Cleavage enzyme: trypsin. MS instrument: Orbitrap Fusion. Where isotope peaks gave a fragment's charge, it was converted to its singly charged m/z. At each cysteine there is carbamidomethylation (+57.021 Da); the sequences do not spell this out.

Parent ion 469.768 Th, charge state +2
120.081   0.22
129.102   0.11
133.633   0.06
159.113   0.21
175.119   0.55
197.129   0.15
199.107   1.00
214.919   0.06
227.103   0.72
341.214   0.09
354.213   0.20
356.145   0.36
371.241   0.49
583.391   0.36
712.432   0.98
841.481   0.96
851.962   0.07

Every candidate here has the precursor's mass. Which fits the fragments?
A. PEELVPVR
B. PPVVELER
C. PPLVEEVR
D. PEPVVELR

It is A, PEELVPVR. The b and y ions that match come to 7 for A, 2 for B, 2 for C and 4 for D.

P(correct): 99%
Peaks accounted for: 199.107: a2+, 712.432: y6+, 841.481: y7+, 227.103: b2+, 175.119: y1+, 371.241: y3+, 583.391: y5+, 356.145: b3+, 354.213: y3-NH3+, 197.129: VP internal